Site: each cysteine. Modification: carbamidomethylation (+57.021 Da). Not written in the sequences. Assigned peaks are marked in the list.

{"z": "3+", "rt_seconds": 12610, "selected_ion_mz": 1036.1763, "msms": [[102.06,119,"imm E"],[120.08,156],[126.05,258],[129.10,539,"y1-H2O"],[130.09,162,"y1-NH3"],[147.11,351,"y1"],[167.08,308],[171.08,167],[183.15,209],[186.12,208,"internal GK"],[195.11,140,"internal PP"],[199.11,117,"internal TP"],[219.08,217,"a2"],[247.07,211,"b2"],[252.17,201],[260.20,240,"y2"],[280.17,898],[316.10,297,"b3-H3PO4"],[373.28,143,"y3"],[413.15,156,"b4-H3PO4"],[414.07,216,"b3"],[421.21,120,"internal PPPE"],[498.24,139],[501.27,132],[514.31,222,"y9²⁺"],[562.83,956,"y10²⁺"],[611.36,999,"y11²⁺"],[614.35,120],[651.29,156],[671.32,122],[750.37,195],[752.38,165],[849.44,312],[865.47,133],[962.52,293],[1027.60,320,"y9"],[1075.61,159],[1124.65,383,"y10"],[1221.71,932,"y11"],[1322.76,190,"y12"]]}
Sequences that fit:
#1 DMS[Phospho]PLSETEMALGKDVTPPPETEVVLIK	85%
PTMs: phosphorylation on S3 | Calculated mass: 3105.4903 Da | Precursor mass error: +5.4 ppm | Matched intensity: 64% | Backbone bonds with an ion: 9 of 27 | From protein: Microtubule-associated protein 4 (MAP4, P27816) | Residues: 505-532 | Protein's organism: Homo sapiens | Observed mass: 3105.507 Da | Residues whose order the peaks leave open: D1-M2, P4-V16, P20-V25

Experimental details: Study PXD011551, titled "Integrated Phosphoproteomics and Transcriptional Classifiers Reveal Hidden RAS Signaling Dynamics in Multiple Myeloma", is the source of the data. This one is from Homo sapiens. Experimental condition: health: multiple myeloma; strain: AMO-1; extract: phosphopeptide enrichment (Fe3+-IMAC). The digestion used trypsin. Data were collected with HCD fragmentation on Q Exactive Plus.